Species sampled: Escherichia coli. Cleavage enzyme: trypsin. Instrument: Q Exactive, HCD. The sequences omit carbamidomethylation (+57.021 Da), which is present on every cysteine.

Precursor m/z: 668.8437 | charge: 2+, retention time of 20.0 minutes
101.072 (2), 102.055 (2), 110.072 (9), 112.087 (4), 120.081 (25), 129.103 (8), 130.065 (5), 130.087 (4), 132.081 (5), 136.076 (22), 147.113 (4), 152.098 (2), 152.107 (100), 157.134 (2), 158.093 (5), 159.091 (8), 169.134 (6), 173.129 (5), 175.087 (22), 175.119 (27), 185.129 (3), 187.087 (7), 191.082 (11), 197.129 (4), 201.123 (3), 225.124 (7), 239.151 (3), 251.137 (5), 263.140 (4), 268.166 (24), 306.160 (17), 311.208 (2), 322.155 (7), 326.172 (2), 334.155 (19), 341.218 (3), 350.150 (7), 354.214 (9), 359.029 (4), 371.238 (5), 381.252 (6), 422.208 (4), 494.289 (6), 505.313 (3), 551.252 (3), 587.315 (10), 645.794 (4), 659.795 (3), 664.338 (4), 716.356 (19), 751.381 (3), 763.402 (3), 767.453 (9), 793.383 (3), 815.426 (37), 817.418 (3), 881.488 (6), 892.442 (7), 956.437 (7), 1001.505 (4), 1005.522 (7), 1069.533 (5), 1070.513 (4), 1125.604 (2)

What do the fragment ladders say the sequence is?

In neutral form, the 2+ precursor at m/z 668.8437 has a mass of 1335.673 Da.

y ladder, starting at 19.018 for water plus a proton, read from the C-terminus:
y1 147.113: +128.095 = K
y3 422.208: +275.095 = a gap (could be M(+15.99) + Q, in either order)
y4 551.252: +129.044 = E
y5 664.338: +113.086 = L/I
y6 793.383: +129.045 = E
y7 956.437: +163.054 = Y
y8 1069.533: +113.096 = L/I
Gap from the last y ion to MH+: 267.15 = an open gap

Series: b; read from: N-terminus; start: a proton (1.007):
b 268.166: +267.159 = an open gap
b 381.252: +113.086 = L/I

Combined: <267.159>LYELE<275.095>K. These steps give only the mass of each gap. Read L as L or I.

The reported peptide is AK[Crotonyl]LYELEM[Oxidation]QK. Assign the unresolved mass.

- AK[Crotonyl]: calculated 267.158, observed 267.159
- M[Oxidation]Q: calculated 275.094, observed 275.095
Peptide mass: 1335.674 Da (calculated).

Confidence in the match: 99%
Labelled peaks: immonium Q = 101.072, immonium E = 102.055, y1-H2O = 129.103, y1-NH3 = 130.087, immonium Y = 136.076, y1 = 147.113, b2-NH3 = 251.137, b2 = 268.166, b3 = 381.252, y3 = 422.208, y4 = 551.252, y5 = 664.338, y6 = 793.383, y7-CH4SO = 892.442, y7 = 956.437, y8 = 1069.533